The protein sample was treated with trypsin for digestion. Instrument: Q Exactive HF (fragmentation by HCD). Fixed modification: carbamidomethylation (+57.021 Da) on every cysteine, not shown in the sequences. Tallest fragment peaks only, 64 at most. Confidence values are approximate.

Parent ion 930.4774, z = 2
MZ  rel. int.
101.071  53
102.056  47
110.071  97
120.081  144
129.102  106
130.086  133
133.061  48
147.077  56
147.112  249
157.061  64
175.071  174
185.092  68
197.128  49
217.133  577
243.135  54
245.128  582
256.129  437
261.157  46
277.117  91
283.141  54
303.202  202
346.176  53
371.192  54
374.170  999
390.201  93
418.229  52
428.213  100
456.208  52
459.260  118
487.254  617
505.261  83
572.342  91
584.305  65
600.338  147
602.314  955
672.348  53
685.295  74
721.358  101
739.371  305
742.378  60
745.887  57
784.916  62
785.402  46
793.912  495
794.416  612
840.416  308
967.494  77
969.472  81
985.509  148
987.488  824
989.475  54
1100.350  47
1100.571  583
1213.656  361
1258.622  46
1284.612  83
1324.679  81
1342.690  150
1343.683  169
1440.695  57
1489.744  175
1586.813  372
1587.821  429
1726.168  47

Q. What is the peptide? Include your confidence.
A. SSVPFELIFTHPSDGVK (confidence 99%)

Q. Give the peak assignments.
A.
102.056	imm E
110.071	imm H
120.081	imm F
129.102	y_1-H2O
130.086	y_1-NH3
147.077	a_2
147.112	y_1
157.061	b_2-H2O
175.071	b_2
185.092	internal PS
197.128	internal VP
217.133	internal PF-CO
243.135	internal EL
245.128	internal PF
256.129	b_3-H2O
277.117	internal FE
303.202	y_3
371.192	b_4
374.170	internal PFE
390.201	internal FEL
418.229	y_4
456.208	internal PSDGV
487.254	y_5-H2O
505.261	y_5
584.305	y_6-H2O
600.338	internal PFELI
602.314	y_6
721.358	y_7-H2O
739.371	y_7
742.378	b_7-H2O
785.402	y_14-NH3++
793.912	y_14++
794.416	y_14++ isotope
840.416	y_8
969.472	y_9-H2O
987.488	y_9
1100.571	y_10
1213.656	y_11
1324.679	y_12-H2O
1342.690	y_12
1343.683	y_12 isotope
1586.813	y_14
1587.821	y_14 isotope

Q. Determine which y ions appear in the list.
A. y1, y3, y4, y5, y6, y7, y8, y9, y10, y11, y12 and y14.

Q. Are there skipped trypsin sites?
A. None were missed.

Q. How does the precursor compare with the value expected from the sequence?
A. Taking 930.4805 as the calculated m/z, the error equals -3.4 ppm.